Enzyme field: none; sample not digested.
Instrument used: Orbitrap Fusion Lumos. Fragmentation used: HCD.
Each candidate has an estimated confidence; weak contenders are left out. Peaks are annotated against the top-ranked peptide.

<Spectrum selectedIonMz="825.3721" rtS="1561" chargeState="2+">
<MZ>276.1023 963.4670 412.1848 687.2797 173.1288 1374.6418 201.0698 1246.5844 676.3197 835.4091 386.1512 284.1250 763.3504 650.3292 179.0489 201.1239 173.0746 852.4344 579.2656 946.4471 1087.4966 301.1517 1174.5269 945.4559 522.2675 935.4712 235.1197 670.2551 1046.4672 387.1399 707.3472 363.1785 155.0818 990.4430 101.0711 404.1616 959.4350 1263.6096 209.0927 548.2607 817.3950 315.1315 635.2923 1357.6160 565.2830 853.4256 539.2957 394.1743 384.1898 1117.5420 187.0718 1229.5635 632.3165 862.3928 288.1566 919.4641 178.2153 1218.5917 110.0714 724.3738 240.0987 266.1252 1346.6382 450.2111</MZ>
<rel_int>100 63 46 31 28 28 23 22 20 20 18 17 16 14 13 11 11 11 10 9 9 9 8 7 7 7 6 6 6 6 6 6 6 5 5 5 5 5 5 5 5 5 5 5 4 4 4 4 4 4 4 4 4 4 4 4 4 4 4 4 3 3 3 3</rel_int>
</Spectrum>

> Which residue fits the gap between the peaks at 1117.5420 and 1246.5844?
The gap is 129.0424, which matches glutamate (E), residue mass 129.0426.

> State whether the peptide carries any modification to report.
Yes. Present: carbamidomethylation on C15.

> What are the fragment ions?
179.0489,y1 +C[+57.0215]
276.1023,y2 +P
404.1616,y3 +Q
687.2797,y6 +PGE
201.1239,b2 +TV
288.1566,b3 +S
522.2675,b5 +PH
650.3292,b6 +Q
707.3472,b7 +G
835.4091,b8 +Q
963.4670,b9 +Q
1117.5420,b11 +PG
1246.5844,b12 +E
1374.6418,b13 +Q
386.1512,y3-18
670.2551,y6-17
632.3165,b6-18
817.3950,b8-18
945.4559,b9-18
946.4471,b9-17
1229.5635,b12-17
1357.6160,b13-17
173.1288,a2
935.4712,a9
1218.5917,a12
155.0818,int(PG)
187.0718,int(GE)
235.1197,int(PH)
266.1252,int(HQ)
284.1250,int(PGE)
315.1315,int(GEQ)
363.1785,int(PHQ)
412.1848,int(QPGE)
450.2111,int(SPHQ)
548.2607,int(PHQGQ)
676.3197,int(PHQGQQ)
101.0711,Q immonium
110.0714,H immonium

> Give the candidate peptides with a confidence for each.
TVSPHQGQQPGEQPC[+57.0215]
Estimated probability: 99%

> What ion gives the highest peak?
You are looking at y2 at m/z 276.1023, which corresponds to the last 2 residues (PC), charge 1+.

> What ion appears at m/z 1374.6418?
The peak at m/z 1374.6418 comes from b13, that is, the first 13 residues (TVSPHQGQQPGEQ), charge 1+.